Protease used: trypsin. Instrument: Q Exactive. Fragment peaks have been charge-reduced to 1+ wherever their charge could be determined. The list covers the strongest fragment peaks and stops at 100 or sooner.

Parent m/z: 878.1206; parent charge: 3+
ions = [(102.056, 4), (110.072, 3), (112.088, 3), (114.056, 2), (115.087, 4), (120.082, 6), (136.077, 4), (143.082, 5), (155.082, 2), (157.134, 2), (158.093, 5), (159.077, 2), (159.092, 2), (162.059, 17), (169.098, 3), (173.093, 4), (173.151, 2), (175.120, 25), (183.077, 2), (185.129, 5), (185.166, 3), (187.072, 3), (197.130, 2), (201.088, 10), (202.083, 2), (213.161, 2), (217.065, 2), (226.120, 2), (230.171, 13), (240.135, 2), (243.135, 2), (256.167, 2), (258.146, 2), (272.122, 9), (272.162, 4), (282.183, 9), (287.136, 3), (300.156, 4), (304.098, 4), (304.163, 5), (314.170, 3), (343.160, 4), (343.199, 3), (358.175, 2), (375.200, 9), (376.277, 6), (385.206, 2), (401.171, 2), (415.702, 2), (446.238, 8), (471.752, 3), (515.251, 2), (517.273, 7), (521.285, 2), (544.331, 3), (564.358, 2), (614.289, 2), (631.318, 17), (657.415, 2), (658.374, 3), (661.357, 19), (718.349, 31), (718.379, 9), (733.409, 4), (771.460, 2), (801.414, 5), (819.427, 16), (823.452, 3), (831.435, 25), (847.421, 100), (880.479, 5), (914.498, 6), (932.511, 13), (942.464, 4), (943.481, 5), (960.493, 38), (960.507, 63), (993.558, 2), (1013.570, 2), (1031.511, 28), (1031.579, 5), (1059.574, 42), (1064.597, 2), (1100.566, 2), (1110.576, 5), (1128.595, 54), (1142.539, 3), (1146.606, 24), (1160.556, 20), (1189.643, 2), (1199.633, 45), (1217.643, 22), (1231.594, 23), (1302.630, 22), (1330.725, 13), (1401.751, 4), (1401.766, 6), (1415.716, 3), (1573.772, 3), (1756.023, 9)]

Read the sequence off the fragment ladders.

With a charge of 3+, the precursor at m/z 878.1206 amounts to 2631.340 Da as a neutral molecule.

y ladder from the C-terminus, baseline water + proton = 19.018:
y1 175.120: +156.102 = R
y2 304.163: +129.043 = E
y3 375.200: +71.037 = A
y4 446.238: +71.038 = A
y5 517.273: +71.035 = A
y6 631.318: +114.045 = N
y7 718.349: +87.031 = S
y8 831.435: +113.086 = L/I
y10 1031.511: +200.076 = a mass that would fit A + E
y11 1160.556: +129.045 = E
y12 1231.594: +71.038 = A
y13 1302.630: +71.036 = A
y14 1415.716: +113.086 = L/I
y16 1573.772: +158.056 = a mass that would fit A + S, or G + T
MH+ - last y ion: 1058.58 = a gap, not read here

The b ladder begins at 1.007 (a proton) and is read from the N-terminus:
b? 304.098: +303.091 = a gap, not read here
b? 661.357: +357.259 = K(+229.16)
b? 718.379: +57.022 = G
b? 847.421: +129.042 = E
b? 960.507: +113.086 = L/I
b? 1059.574: +99.067 = V
b? 1146.606: +87.032 = S
b? 1217.643: +71.037 = A
b? 1330.725: +113.082 = L/I
b? 1401.766: +71.041 = A

From these steps alone: (303.091 Da)K[TMT6plex]GELVSALAAE(200.076 Da)LSNAAAER. I and L are not distinguished.

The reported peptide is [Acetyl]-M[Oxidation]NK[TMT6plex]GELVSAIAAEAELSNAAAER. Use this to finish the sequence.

303.091 Da is [Acetyl]-M[Oxidation]N, whose residues add up to 303.089.
200.076 Da is AE, whose residues add up to 200.080.
The whole peptide comes to 2631.338 Da, against 2631.340 measured.

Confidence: 0.99
Peaks accounted for:
ion	m/z
immonium E	102.06
immonium R-NH3	112.09
int. AA-CO	115.09
int. AA	143.08
int. AI-CO	157.13
y1-NH3	158.09
int. SA	159.08
a1	162.06
int. AE-CO	173.09
y1	175.12
int. AE-H2O	183.08
int. AI	185.13
int. LV-CO	185.17
int. GE	187.07
int. AE	201.09
int. SN	202.08
int. LV	213.16
whole tag	230.17
int. VSA-H2O	240.14
int. EL	243.14
int. AIA	256.17
int. VSA	258.15
int. AAE	272.12
int. SAI	272.16
y2-NH3	287.14
int. GEL	300.16
b2	304.10
y2	304.16
int. AEL	314.17
int. AAEA	343.16
int. SAIA	343.20
y3-NH3	358.18
y3	375.20
int. IAAE	385.21
int. AEAE	401.17
b5-NH3 2+	415.70
y4	446.24
b6-H2O 2+	471.75
y5	517.27
b7-H2O 2+	521.29
int. K[TMT6plex]GE	544.33
y6-NH3	614.29
y6	631.32
int. K[TMT6plex]GEL	657.42
int. NK[TMT6plex]GE	658.37
b3	661.36
y7	718.35
b4	718.38
a5	819.43
y8	831.44
b5	847.42
a6	932.51
y9-H2O	942.46
b6-NH3	943.48
b6	960.51
y10	1031.51
a7	1031.58
b7	1059.57
b8-H2O	1128.60
y11-H2O	1142.54
b8	1146.61
y11	1160.56
a9	1189.64
b9-H2O	1199.63
b9	1217.64
y12	1231.59
y13	1302.63
b10	1330.73
b11	1401.77
y14	1415.72
y16	1573.77